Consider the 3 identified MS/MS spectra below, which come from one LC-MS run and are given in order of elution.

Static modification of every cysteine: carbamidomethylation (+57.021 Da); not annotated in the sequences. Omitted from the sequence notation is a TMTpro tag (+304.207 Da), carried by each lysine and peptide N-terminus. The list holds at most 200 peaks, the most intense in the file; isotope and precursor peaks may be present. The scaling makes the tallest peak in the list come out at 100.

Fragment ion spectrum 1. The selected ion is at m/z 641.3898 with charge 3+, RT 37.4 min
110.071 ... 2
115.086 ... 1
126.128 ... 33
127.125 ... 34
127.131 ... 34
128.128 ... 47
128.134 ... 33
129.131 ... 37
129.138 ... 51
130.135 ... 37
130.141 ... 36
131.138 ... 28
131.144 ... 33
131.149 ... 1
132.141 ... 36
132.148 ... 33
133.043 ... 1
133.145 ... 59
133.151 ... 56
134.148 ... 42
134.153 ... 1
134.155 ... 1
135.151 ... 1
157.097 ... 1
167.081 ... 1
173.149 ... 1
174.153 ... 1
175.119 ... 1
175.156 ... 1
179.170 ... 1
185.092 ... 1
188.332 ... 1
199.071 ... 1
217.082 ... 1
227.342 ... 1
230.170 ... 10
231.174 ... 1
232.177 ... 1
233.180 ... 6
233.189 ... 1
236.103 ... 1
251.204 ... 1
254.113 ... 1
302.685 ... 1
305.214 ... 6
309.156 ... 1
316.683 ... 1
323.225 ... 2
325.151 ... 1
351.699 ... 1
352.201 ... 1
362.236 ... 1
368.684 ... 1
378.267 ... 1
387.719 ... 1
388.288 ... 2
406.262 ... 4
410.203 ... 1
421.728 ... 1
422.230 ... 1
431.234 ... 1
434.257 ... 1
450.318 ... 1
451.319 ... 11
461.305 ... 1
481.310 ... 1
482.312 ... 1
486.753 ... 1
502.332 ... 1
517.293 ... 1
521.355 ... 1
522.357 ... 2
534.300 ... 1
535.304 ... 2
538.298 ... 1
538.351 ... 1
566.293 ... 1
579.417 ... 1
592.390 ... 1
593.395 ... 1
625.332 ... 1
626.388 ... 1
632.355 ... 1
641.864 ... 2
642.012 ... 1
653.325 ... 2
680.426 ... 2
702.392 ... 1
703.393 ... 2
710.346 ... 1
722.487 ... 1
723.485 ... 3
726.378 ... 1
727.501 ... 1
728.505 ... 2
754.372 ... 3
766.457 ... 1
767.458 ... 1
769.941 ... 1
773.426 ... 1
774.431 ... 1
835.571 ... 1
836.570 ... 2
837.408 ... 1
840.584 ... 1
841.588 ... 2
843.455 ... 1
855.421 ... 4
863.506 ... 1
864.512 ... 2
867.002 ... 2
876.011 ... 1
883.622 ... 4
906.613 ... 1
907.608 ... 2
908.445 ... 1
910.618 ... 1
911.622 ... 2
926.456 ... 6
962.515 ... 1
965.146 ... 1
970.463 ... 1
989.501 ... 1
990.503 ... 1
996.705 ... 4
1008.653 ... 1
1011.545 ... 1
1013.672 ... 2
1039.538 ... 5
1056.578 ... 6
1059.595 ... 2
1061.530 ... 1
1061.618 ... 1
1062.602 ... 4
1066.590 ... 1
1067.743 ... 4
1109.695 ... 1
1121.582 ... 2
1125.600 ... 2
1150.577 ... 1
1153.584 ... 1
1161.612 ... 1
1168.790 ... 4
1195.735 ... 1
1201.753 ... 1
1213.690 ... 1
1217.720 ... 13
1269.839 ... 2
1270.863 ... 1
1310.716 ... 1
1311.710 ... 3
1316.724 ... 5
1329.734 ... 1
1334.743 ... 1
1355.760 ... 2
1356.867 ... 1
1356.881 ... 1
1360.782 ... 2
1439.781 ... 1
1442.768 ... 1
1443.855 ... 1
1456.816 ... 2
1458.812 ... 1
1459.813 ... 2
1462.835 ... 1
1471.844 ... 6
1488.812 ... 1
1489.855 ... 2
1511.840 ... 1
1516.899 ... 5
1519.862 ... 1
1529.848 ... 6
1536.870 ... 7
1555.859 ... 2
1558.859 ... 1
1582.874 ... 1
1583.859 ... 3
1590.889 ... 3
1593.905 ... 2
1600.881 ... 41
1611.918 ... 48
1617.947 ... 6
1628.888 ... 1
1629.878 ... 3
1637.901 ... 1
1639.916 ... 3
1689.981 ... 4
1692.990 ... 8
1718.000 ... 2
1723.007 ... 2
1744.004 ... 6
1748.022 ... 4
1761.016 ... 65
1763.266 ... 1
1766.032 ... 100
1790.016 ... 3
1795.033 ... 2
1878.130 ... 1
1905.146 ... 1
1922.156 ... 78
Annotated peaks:
451.32,y1 +K
883.62,y2 +K
996.71,y3 +L
1067.74,y4 +A
1168.79,y5 +T
1269.84,y6 +T
1356.87,y7 +S
1516.90,y8 +C
406.26,b1 +T
566.29,b2 +C
653.33,b3 +S
754.37,b4 +T
855.42,b5 +T
926.46,b6 +A
1039.54,b7 +L
1471.84,b8 +K
837.41,b5-18
908.45,b6-18
378.27,a1
538.30,a2
625.33,a3
726.38,a4
1011.55,a7
1443.86,a8
1922.16,parent
133.04,Imm-C(cam)
305.21,intact tag
126.13,reporter ion
127.13,reporter ion
127.13,reporter ion
128.13,reporter ion
128.13,reporter ion
129.13,reporter ion
129.14,reporter ion
130.14,reporter ion
130.14,reporter ion
131.14,reporter ion
131.14,reporter ion
131.15,reporter ion
132.14,reporter ion
132.15,reporter ion
133.15,reporter ion
133.15,reporter ion
134.15,reporter ion
134.15,reporter ion
134.16,reporter ion
135.15,reporter ion
Suggested sequence: TCSTTALKK
Estimated confidence: probable, 90%
Mass error: -0.6 ppm; Explained intensity: 62%; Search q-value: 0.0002; Measured neutral mass: 1921.148 Da; Residues whose order the peaks leave open: none

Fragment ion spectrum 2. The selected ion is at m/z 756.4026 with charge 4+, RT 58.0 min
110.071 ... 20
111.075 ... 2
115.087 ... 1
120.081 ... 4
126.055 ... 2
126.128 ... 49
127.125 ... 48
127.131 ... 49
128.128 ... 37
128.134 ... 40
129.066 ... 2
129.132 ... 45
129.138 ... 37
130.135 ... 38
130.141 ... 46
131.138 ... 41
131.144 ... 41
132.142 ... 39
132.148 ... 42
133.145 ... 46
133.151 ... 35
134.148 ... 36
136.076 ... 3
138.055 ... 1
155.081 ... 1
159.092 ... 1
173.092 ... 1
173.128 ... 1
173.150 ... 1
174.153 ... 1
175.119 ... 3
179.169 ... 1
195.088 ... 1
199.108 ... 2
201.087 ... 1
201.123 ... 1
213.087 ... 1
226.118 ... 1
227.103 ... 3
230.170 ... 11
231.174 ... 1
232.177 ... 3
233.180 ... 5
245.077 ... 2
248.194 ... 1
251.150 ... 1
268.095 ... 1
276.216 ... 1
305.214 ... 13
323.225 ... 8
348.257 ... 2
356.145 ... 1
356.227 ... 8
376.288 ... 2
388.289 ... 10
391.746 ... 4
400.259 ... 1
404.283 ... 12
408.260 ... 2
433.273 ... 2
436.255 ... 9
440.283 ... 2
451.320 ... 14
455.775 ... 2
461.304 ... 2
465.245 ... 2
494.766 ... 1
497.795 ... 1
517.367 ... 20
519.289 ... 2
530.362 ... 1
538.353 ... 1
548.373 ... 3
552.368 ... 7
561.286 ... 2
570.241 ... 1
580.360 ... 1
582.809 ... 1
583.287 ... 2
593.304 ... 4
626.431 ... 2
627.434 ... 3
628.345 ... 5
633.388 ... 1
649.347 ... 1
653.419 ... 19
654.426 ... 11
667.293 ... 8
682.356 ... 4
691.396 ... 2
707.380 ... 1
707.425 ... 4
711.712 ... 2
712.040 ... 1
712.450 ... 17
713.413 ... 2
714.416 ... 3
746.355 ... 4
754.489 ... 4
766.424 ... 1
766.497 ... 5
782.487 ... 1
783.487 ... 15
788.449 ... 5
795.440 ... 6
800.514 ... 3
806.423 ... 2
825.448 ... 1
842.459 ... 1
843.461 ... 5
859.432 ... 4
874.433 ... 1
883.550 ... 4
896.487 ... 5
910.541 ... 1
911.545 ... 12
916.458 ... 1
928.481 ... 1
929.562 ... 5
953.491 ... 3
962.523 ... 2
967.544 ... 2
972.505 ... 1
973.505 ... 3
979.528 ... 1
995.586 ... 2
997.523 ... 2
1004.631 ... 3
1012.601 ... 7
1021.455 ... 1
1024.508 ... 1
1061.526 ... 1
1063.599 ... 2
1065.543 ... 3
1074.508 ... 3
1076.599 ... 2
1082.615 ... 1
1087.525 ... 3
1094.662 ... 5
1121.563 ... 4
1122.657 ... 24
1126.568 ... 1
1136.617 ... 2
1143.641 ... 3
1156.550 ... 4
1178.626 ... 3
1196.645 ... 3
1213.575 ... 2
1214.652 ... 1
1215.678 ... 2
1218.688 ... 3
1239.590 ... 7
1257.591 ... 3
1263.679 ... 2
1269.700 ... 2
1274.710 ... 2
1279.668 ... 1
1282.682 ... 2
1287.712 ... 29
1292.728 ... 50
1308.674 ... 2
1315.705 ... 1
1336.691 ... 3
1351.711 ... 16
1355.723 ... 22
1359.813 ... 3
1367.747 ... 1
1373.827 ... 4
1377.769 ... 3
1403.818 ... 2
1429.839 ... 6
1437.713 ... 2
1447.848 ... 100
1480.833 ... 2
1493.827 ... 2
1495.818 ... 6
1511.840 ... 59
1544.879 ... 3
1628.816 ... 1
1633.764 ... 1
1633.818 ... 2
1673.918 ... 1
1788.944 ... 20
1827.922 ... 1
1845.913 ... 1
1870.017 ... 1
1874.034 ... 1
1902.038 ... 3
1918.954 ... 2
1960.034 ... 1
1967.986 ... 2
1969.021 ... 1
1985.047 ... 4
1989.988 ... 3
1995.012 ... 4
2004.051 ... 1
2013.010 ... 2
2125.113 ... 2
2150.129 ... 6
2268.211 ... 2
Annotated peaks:
766.42,y4
1024.51,y6 +EE
1121.56,y7 +P
561.29,y7^2
1279.67,y17^2
465.25,b1 +C
593.30,b2 +Q
1122.66,b4 +PK
1429.84,b7 +PPI
1544.88,b8 +D
1673.92,b9 +E
1788.94,b10 +D
1902.04,b11 +L
245.08,y2-18
1094.66,a4
1874.03,a11
305.21,intact tag
126.13,reporter ion
127.13,reporter ion
127.13,reporter ion
128.13,reporter ion
128.13,reporter ion
129.13,reporter ion
129.14,reporter ion
130.14,reporter ion
130.14,reporter ion
131.14,reporter ion
131.14,reporter ion
132.14,reporter ion
132.15,reporter ion
133.15,reporter ion
133.15,reporter ion
134.15,reporter ion
Suggested sequence: CQPKPPIDEDLPEEKAED
Estimated confidence: probable, 90%
Mass error: +0.9 ppm; Explained intensity: 49%; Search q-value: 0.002; Measured neutral mass: 3021.581 Da; Residues whose order the peaks leave open: P3-K4, P5-I7, K15-D18
Further peaks fit a co-eluting peptide: MM(+15.99)YLTTK/2 at m/z 756.43, with y1 451.32, y2 552.37, b2 583.29, y3 653.42, b3 746.36, y4 766.50, b4 859.43, y5 929.56, b6 1061.53, y6 1076.60

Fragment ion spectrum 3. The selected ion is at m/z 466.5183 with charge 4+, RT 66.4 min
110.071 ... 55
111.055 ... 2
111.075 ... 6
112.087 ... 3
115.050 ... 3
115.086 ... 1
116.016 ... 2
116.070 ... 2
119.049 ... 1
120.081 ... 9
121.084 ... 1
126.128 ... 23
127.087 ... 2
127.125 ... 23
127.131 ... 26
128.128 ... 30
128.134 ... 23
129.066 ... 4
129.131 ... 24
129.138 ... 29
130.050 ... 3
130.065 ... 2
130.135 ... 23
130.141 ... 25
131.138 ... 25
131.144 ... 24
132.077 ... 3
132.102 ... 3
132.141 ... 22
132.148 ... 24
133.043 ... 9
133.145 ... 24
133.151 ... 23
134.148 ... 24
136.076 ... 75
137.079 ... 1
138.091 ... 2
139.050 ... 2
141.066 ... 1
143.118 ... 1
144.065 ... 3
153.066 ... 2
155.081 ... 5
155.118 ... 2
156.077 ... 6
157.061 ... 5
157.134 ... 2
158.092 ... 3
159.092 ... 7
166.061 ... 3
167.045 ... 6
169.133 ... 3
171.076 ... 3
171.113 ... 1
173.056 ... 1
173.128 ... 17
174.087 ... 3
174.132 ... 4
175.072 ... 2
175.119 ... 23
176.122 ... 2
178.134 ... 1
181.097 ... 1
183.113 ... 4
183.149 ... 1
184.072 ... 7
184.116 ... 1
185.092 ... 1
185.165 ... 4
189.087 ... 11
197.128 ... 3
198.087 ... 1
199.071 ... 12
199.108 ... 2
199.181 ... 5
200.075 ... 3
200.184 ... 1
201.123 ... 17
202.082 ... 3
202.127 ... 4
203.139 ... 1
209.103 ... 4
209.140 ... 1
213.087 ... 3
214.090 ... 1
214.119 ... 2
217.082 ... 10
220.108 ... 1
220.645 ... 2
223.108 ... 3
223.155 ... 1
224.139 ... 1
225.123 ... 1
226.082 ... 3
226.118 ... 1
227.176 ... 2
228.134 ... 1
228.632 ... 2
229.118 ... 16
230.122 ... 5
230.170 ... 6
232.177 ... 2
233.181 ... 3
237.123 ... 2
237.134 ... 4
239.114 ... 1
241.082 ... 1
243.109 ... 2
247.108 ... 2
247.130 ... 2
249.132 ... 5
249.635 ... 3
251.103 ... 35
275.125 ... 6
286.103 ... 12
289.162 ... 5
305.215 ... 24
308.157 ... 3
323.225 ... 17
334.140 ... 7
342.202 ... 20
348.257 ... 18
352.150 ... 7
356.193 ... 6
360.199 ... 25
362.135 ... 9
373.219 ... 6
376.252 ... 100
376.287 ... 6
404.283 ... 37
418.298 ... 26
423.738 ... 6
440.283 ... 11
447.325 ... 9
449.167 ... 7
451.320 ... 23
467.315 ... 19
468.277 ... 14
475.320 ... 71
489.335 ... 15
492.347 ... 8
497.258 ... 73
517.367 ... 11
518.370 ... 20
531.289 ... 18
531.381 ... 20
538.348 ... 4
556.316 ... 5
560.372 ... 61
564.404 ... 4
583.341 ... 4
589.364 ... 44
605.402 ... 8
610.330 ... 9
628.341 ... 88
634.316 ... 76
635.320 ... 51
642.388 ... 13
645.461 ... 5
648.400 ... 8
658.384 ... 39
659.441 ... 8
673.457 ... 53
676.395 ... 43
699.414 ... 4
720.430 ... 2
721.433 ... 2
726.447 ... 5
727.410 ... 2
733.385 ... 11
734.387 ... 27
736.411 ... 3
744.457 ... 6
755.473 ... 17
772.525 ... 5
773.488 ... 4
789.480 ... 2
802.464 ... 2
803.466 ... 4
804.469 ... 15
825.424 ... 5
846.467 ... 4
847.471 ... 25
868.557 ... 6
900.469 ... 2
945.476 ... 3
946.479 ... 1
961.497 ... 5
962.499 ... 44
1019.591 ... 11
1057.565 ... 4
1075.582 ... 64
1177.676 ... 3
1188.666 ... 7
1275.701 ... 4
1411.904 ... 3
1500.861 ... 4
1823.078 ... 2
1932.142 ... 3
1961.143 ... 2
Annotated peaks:
175.12,y1 +R
289.16,y2 +N
360.20,y3 +A
497.26,y4 +H
249.13,y4^2
634.32,y5 +H
733.39,y6 +V
846.47,y7 +L
423.74,y7^2
961.50,y8 +D
376.25,b1 +A
475.32,b2 +V
589.36,b3 +N
676.40,b4 +S
789.48,b5 +I
158.09,y1-17
658.38,b4-18
348.26,a1
447.33,a2
648.40,a4
342.20,internal ILD
110.07,Imm-H
112.09,Imm-R-17
305.22,intact tag
126.13,reporter ion
127.13,reporter ion
127.13,reporter ion
128.13,reporter ion
128.13,reporter ion
129.13,reporter ion
129.14,reporter ion
130.14,reporter ion
130.14,reporter ion
131.14,reporter ion
131.14,reporter ion
132.14,reporter ion
132.15,reporter ion
133.15,reporter ion
133.15,reporter ion
134.15,reporter ion
111.08,Imm-H isotope
176.12,y1 isotope
249.64,y4^2 isotope
635.32,y5 isotope
Suggested sequence: AVNSILDLVHHANR
Estimated confidence: confident, 99%
Mass error: -0.3 ppm; Explained intensity: 47%; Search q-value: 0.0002; Measured neutral mass: 1862.044 Da; Residues whose order the peaks leave open: none

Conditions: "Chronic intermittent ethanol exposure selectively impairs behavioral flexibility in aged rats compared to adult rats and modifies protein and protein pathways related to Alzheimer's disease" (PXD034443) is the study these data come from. The sample was obtained from Rattus norvegicus. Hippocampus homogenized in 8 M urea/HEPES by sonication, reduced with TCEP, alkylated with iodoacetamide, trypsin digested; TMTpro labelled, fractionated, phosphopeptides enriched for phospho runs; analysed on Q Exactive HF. Digestion enzyme: trypsin. For these measurements the instrument was Q Exactive HF.